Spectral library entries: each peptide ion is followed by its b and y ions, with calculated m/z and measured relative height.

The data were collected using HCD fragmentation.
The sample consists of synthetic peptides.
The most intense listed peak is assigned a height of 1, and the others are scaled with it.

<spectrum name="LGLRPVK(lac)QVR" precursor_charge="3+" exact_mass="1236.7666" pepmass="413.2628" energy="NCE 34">
<mz_values>171.113 175.119 269.179 274.187 399.745 402.246 477.796 534.338 562.849 602.362 636.419 701.430 798.483</mz_values>
<intensity_values>0.06 0.18 0.01 0.03 0.07 0.04 0.05 0.14 1.00 0.05 0.01 0.03 0.32</intensity_values>
<assignment>"b2" "y1" "b5++" "y2" "y6++" "y3" "y7++" "y8++" "y9++" "y4" "b6" "y5" "y6"</assignment>
</spectrum>

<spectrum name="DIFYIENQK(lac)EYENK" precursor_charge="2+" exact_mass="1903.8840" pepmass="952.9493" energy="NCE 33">
<mz_values>147.113 229.118 261.156 376.187 390.198 539.250 553.262 682.304 882.420 1010.479 1124.522 1253.564 1366.649 1529.712</mz_values>
<intensity_values>0.26 1.00 0.33 0.93 0.09 0.19 0.37 0.21 0.22 0.05 0.21 0.37 0.20 0.08</intensity_values>
<assignment>"y1" "b2" "y2" "b3" "y3" "b4" "y4" "y5" "y6" "y7" "y8" "y9" "y10" "y11"</assignment>
</spectrum>

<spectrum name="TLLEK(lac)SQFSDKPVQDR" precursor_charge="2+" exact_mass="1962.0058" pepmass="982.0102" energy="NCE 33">
<mz_values>175.119 215.139 290.146 328.223 418.204 457.266 614.326 653.823 657.382 742.421 753.881 818.402 857.448 874.944 944.480 1091.548 1219.607 1306.639 1506.755 1635.797</mz_values>
<intensity_values>0.65 0.71 0.14 0.31 0.13 0.19 1.00 0.10 0.11 0.92 0.16 0.12 0.35 0.32 0.56 0.64 0.51 0.98 0.35 0.19</intensity_values>
<assignment>"y1" "b2" "y2" "b3" "y3" "b4" "y5" "y11++" "b5" "y6" "y12++" "y13++" "y7" "y14++" "y8" "y9" "y10" "y11" "y12" "y13"</assignment>
</spectrum>

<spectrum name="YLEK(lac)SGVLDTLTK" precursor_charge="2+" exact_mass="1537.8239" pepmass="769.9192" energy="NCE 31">
<mz_values>147.113 248.160 277.155 361.245 406.197 462.292 567.324 577.319 589.801 606.313 631.846 688.388 690.403 693.345 750.367 789.472 846.493 849.435 933.525 962.519 1077.546 1133.641 1178.594 1262.684 1375.768</mz_values>
<intensity_values>0.74 0.44 0.76 0.10 0.20 0.42 0.15 0.26 0.03 0.19 0.05 0.11 0.32 0.02 0.02 0.11 0.46 0.07 1.00 0.05 0.01 0.39 0.03 0.35 0.03</intensity_values>
<assignment>"y1" "y2" "b2" "y3" "b3" "y4" "y10++" "y5" "b10++" "b4" "y11++" "y12++" "y6" "b5" "b6" "y7" "y8" "b7" "y9" "b8" "b9" "y10" "b10" "y11" "y12"</assignment>
</spectrum>

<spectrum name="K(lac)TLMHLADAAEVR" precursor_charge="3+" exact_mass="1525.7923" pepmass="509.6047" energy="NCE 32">
<mz_values>175.119 237.637 274.187 302.171 342.181 398.723 403.230 415.255 422.730 434.241 474.267 491.259 491.755 527.273 545.304 546.296 556.779 562.792 613.322 627.313 660.331 663.845 683.354 731.368 796.439 844.452 981.511 982.503 1112.552</mz_values>
<intensity_values>0.39 0.08 0.59 0.17 0.43 0.23 0.21 0.22 0.03 0.14 0.37 0.68 0.48 0.12 0.57 0.32 0.11 0.01 0.13 0.02 0.74 0.49 0.48 1.00 0.08 0.39 0.07 0.06 0.03</intensity_values>
<assignment>"y1" "y4++" "y2" "b2" "b5++" "b6++" "y3" "b3" "y8++" "b7++" "y4" "y9++" "b8++" "b9++" "y5" "b4" "y10++" "b10++" "y11++" "b11++" "y6" "y12++" "b5" "y7" "b6" "y8" "y9" "b8" "y10"</assignment>
</spectrum>

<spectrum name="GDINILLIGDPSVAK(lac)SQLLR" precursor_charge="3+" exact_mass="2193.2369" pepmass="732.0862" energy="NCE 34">
<mz_values>175.119 286.140 288.203 400.183 401.287 444.269 513.267 529.346 585.846 616.378 626.351 816.494 887.531 986.599 1073.631 1170.684 1342.733</mz_values>
<intensity_values>0.79 0.41 0.20 0.22 0.15 0.15 0.27 0.18 0.23 0.49 0.26 0.51 1.00 0.26 0.25 0.43 0.23</intensity_values>
<assignment>"y1" "b3" "y2" "b4" "y3" "y7++" "b5" "y4" "y10++" "y5" "b6" "y6" "y7" "y8" "y9" "y10" "y12"</assignment>
</spectrum>

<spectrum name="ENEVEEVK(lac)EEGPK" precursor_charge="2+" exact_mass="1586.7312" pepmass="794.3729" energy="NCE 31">
<mz_values>147.113 244.093 244.166 301.187 373.135 429.732 430.230 472.204 515.240 558.775 559.272 601.246 644.283 729.852 730.289 759.388 829.357 858.457 987.499 1029.474 1116.542 1158.516 1215.610 1344.580 1344.653 1458.696</mz_values>
<intensity_values>0.27 0.48 0.27 0.34 0.58 0.05 0.37 0.10 0.03 0.02 0.41 0.09 0.02 0.01 0.04 0.65 0.01 0.37 0.48 0.02 1.00 0.02 0.58 0.01 0.07 0.01</intensity_values>
<assignment>"y1" "b2" "y2" "y3" "b3" "y7++" "y4" "b4" "b8++" "y9++" "y5" "b5" "b10++" "y12++" "b6" "y6" "b7" "y7" "y8" "b8" "y9" "b9" "y10" "b11" "y11" "y12"</assignment>
</spectrum>